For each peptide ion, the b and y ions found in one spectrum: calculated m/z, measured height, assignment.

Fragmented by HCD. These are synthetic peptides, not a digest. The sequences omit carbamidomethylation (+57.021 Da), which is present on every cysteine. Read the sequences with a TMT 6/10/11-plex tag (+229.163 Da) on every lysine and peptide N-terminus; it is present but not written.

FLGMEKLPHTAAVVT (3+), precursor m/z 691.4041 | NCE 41
{110.071, 7} imm H
{120.066, 2} y1
{219.134, 3} y2
{377.239, 7} b1
{389.239, 4} y4
{490.323, 6} b2
{547.344, 21} b3
{582.846, 91} b6^2
{639.388, 100} b7^2
{678.385, 7} b4
{687.915, 5} b8^2
{756.444, 6} b9^2
{806.968, 1} b10^2
{807.427, 4} b5
{842.486, 2} b11^2
{878.005, 1} b12^2
{1277.769, 1} b7

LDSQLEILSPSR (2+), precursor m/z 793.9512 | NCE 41
{175.119, 35} y1
{262.151, 2} y2
{343.254, 28} b1
{359.204, 27} y3
{446.236, 20} y4
{458.281, 62} b2
{545.313, 15} b3
{559.320, 14} y5
{672.404, 33} y6
{673.372, 57} b4
{786.456, 34} b5
{801.446, 11} y7
{914.531, 15} y8
{915.498, 100} b6
{1028.583, 32} b7
{1042.589, 7} y9
{1129.621, 57} y10
{1141.667, 10} b8
{1228.699, 4} b9
{1244.648, 21} y11
{1412.783, 8} b11

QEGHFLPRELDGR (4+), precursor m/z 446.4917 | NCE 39
{120.081, 34} imm F
{175.119, 11} y1
{232.140, 100} y2
{319.182, 3} y8^3
{341.180, 28} b4^2
{347.167, 8} y3
{358.229, 35} b1
{373.201, 2} y6^2
{398.891, 1} b8^3
{413.891, 9} y10^3
{414.714, 9} b5^2
{421.728, 26} y7^2
{432.898, 3} y11^3
{460.251, 6} y4
{471.256, 4} b6^2
{478.270, 23} y8^2
{487.271, 35} b2
{544.293, 57} b3
{551.804, 50} y9^2
{589.294, 8} y5
{620.333, 4} y10^2
{648.844, 2} y11^2
{681.352, 9} b4
{713.365, 2} y12^2
{828.420, 1} b5

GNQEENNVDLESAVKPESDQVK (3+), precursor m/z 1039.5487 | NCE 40
{287.192, 18} b1
{376.276, 84} y1
{401.235, 30} b2
{475.344, 26} y2
{529.293, 41} b3
{603.403, 57} y3
{658.336, 57} b4
{694.911, 11} y8^2
{718.430, 10} y4
{744.445, 10} y9^2
{779.964, 5} y10^2
{787.378, 52} b5
{805.462, 26} y5
{823.480, 7} y11^2
{901.421, 43} b6
{934.504, 8} y6
{944.543, 8} y13^2
{1015.464, 56} b7
{1031.557, 100} y7
{1043.544, 15} b15^2
{1114.533, 20} b8
{1229.560, 62} b9
{1257.622, 3} b19^2
{1342.644, 11} b10
{1388.815, 11} y8
{1471.686, 15} b11
{1487.883, 4} y9
{1558.718, 9} b12
{1629.755, 9} b13
{1645.953, 3} y11
{1728.824, 7} b14

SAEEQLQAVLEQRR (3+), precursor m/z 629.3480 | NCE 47
{175.119, 96} y1
{230.143, 14} y3^2
{294.664, 1} y4^2
{317.202, 33} b1
{331.220, 3} y2
{351.206, 3} y5^2
{388.239, 60} b2
{400.741, 3} y6^2
{436.259, 3} y7^2
{459.279, 6} y3
{500.288, 2} y8^2
{517.282, 100} b3
{556.830, 1} y9^2
{588.321, 3} y4
{646.325, 63} b4
{685.381, 4} y11^2
{701.405, 3} y5
{774.383, 45} b5
{800.474, 2} y6
{871.511, 2} y7
{887.467, 8} b6
{999.569, 1} y8
{1015.526, 3} b7
{1086.563, 1} b8

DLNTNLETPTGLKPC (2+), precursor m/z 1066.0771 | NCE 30
{276.101, 10} y2
{345.197, 18} b1
{458.281, 8} b2
{572.324, 13} b3
{633.359, 10} y3
{673.372, 8} b4
{746.443, 3} y4
{787.415, 15} b5
{803.465, 8} y5
{900.499, 13} b6
{928.530, 100} b13^2
{977.057, 3} b14^2
{1001.565, 28} y7
{1029.541, 23} b7
{1102.613, 13} y8
{1130.589, 21} b8
{1231.655, 5} y9
{1344.740, 3} y10
{1498.795, 5} b12

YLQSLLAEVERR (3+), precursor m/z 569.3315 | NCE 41
{166.114, 70} y2^2
{175.119, 87} y1
{230.635, 2} y3^2
{280.169, 23} y4^2
{331.220, 16} y2
{344.690, 5} y5^2
{380.209, 12} y6^2
{393.234, 51} b1
{436.751, 12} y7^2
{460.263, 6} y3
{493.293, 4} y8^2
{506.318, 64} b2
{536.809, 5} y9^2
{559.331, 12} y4
{600.838, 6} y10^2
{634.376, 68} b3
{657.380, 13} y11^2
{688.374, 9} y5
{721.408, 100} b4
{759.411, 21} y6
{766.438, 6} b11^2
{834.492, 35} b5
{872.495, 10} y7
{947.576, 10} b6
{985.579, 2} y8
{1018.613, 5} b7
{1072.611, 4} y9
{1147.656, 4} b8
{1200.670, 2} y10
{1246.724, 1} b9
{1375.767, 2} b10

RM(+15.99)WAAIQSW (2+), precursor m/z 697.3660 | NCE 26
{205.097, 32} y1
{292.129, 59} y2
{386.271, 7} b1
{395.715, 4} b4^2
{420.188, 21} y3
{431.234, 12} b5^2
{487.776, 19} b6^2
{533.272, 3} y4
{551.805, 100} b7^2
{595.321, 74} b8^2
{719.386, 4} b3
{790.423, 9} b4
{861.460, 15} b5
{974.544, 34} b6
{1102.603, 28} b7
{1189.635, 5} b8

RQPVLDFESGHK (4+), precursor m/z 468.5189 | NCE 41
{193.639, 4} b1^2
{257.171, 26} y2^2
{257.669, 10} b2^2
{285.682, 5} y3^2
{306.195, 3} b3^2
{329.198, 5} y4^2
{355.729, 8} b4^2
{376.276, 62} y1
{386.271, 7} b1
{412.271, 7} b5^2
{469.785, 100} b6^2
{513.335, 9} y2
{514.330, 2} b2
{543.319, 11} b7^2
{570.356, 7} y3
{607.840, 12} b8^2
{651.356, 4} b9^2
{657.388, 8} y4
{679.867, 2} b10^2
{710.451, 3} b4
{786.431, 1} y5
{823.535, 2} b5
{938.562, 8} b6

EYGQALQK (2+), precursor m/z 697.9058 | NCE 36
{359.213, 100} b1
{376.276, 86} y1
{504.334, 65} y2
{522.276, 39} b2
{579.298, 13} b3
{617.418, 43} y3
{688.456, 45} y4
{707.356, 78} b4
{778.393, 80} b5
{816.514, 9} y5
{873.536, 48} y6
{891.477, 55} b6
{1019.536, 48} b7
{1036.599, 72} y7

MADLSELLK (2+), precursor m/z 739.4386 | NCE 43
{361.211, 59} b1
{376.276, 80} y1
{432.248, 21} b2
{489.360, 31} y2
{547.275, 100} b3
{602.444, 17} y3
{660.359, 17} b4
{731.486, 7} y4
{747.391, 20} b5
{818.518, 12} y5
{876.433, 38} b6
{931.603, 12} y6
{989.518, 17} b7
{1046.630, 4} y7
{1102.602, 4} b8
{1117.667, 4} y8